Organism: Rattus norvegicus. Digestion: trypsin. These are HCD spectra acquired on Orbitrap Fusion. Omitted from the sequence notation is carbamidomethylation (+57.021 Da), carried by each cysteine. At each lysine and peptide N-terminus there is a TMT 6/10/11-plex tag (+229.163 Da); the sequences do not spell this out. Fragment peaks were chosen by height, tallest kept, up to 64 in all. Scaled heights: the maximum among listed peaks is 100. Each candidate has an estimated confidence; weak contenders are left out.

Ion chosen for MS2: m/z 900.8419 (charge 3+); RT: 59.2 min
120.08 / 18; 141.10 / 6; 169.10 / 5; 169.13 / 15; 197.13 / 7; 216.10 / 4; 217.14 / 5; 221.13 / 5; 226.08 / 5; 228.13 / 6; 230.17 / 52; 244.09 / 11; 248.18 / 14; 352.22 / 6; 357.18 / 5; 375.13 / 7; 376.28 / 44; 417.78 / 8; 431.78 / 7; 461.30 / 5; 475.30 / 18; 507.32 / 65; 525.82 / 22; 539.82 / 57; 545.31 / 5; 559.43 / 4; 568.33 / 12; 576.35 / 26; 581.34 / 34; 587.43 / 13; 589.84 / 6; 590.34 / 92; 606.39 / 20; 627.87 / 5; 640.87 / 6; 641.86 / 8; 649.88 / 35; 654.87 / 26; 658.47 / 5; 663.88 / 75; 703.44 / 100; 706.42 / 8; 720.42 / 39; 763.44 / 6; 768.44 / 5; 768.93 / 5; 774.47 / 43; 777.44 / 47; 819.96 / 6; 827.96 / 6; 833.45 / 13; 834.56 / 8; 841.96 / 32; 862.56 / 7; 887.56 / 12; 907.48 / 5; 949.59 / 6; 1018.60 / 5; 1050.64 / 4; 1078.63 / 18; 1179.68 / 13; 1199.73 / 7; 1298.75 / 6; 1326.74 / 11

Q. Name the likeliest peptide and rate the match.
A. KAGFSETFLNEMIAPVMK
Confidence in the match: 99%

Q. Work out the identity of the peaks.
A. {"703.44": "y4+", "590.34": "b7++", "663.88": "b8++", "507.32": "y2+", "539.82": "b6++", "230.17": "intact tag", "777.44": "b10++", "376.28": "y1+", "774.47": "y5+", "720.42": "b9++", "581.34": "b7-H2O++", "841.96": "b11++", "654.87": "b8-H2O++", "606.39": "y3+", "1078.63": "b6+", "120.08": "Imm-F", "475.30": "b5++", "169.13": "internal-PV-CO", "833.45": "b11-NH3++", "587.43": "b1+", "1179.68": "b7+", "887.56": "y6+", "1326.74": "b8+", "244.09": "internal-NE", "834.56": "a4+", "375.13": "internal-NEM", "862.56": "b4+", "197.13": "internal-PV", "431.78": "b4++", "352.22": "y4++", "1298.75": "a8+", "949.59": "b5+", "141.10": "internal-AP-CO", "228.13": "internal-LN", "357.18": "internal-LNE", "1018.60": "y7+", "169.10": "internal-AP", "768.44": "b10-H2O++", "658.47": "b2+", "226.08": "internal-NE-H2O", "907.48": "b12++", "768.93": "b10-NH3++", "216.10": "internal-NE-CO", "1050.64": "a6+", "559.43": "a1+"}

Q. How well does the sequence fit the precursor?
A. m/z (calc) = 900.8406; error = +1.5 ppm.